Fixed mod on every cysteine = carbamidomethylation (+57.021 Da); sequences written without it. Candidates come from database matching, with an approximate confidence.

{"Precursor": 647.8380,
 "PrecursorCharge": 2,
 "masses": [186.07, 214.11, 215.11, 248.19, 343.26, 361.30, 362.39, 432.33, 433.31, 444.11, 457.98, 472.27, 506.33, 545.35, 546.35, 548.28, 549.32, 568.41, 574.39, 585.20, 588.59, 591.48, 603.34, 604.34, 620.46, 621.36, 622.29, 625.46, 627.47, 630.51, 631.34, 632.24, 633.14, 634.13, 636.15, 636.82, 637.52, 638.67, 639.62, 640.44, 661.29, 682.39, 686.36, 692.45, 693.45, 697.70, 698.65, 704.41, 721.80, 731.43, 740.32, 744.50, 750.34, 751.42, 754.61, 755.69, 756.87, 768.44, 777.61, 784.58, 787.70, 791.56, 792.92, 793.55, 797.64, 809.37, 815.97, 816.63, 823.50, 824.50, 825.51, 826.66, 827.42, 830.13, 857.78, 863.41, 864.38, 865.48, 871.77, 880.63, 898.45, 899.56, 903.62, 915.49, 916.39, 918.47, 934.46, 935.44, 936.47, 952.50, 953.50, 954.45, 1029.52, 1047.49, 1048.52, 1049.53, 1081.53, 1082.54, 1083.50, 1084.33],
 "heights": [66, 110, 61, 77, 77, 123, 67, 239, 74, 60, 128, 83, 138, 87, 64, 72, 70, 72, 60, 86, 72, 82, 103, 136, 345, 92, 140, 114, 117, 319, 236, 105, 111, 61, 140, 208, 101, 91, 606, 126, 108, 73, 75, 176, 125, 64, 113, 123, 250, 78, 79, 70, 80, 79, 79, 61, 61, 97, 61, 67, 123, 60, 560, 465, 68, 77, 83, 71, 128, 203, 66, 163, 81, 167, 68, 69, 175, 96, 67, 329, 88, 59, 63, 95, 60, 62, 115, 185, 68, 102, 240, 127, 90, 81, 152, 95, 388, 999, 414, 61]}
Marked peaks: 186.07 a2, 214.11 b2, 248.19 y2, 361.30 y3, 432.33 y4, 433.31 y4 iso1, 444.11 a4, 472.27 b4, 545.35 y5, 585.20 b5-H2O, 603.34 b5, 692.45 y6, 750.34 b6, 823.50 y7, 863.41 b7, 934.46 b8, 952.50 y8, 1029.52 b9-H2O, 1047.49 b9, 1081.53 y9
Candidate peptides:
#1 NVEEMFLAITK	0.99
Precursor error: -1.9 ppm; Bond coverage: 8 of 10; From protein: Ras-related protein Rab-35 (A0A8W8KBX5); Position in protein: 156-166; Precursor neutral mass: 1293.661 Da; Order not fixed by the main ion series: N1-V2, T10-K11

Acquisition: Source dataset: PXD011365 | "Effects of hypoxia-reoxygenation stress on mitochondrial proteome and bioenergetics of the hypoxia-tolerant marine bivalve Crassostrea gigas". Source species: Magallana gigas. Protein digestion was performed with trypsin. Fragment masses are of low resolution, good to about 0.5 m/z.